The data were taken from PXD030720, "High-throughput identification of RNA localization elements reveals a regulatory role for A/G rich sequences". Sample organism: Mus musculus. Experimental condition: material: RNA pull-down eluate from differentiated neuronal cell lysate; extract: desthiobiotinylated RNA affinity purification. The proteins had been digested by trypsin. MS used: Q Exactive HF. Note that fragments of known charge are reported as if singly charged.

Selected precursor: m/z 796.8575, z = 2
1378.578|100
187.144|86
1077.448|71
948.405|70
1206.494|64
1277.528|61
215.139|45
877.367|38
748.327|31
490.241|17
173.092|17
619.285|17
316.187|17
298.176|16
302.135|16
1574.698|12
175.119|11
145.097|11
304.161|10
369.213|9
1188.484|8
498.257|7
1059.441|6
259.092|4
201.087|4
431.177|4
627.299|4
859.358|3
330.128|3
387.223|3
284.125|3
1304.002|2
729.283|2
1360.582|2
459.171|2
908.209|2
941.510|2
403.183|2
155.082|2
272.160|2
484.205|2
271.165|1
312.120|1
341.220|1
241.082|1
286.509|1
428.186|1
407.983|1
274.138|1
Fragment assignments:
175.119 → y1 +R
304.161 → y2 +E
490.241 → y3 +W
619.285 → y4 +E
748.327 → y5 +E
877.367 → y6 +E
948.405 → y7 +A
1077.448 → y8 +E
1206.494 → y9 +E
1277.528 → y10 +A
1378.578 → y11 +T
215.139 → b2 +TL
316.187 → b3 +T
387.223 → b4 +A
859.358 → y6-H2O
1059.441 → y8-H2O
1188.484 → y9-H2O
298.176 → b3-H2O
369.213 → b4-H2O
498.257 → b5-H2O
627.299 → b6-H2O
187.144 → a2
145.097 → internal TA-CO
155.082 → internal TA-H2O
173.092 → internal TA
201.087 → internal AE
241.082 → internal EE-H2O
259.092 → internal EE
284.125 → internal TAE-H2O
302.135 → internal TAE
312.120 → internal AEE-H2O
330.128 → internal AEE
431.177 → internal TAEE
459.171 → internal EEAE
Best hit: TLTAEEAEEEWER
Confidence: 99%
PTMs: none
Formula: C67H101N17O28
Calculated mass: 1591.7002 Da
Precursor mass error: +0.2 ppm
Bond coverage: 11 of 12
Source protein: General transcription factor IIF subunit 1 (Gtf2f1, Q3THK3)
Protein positions: 154-166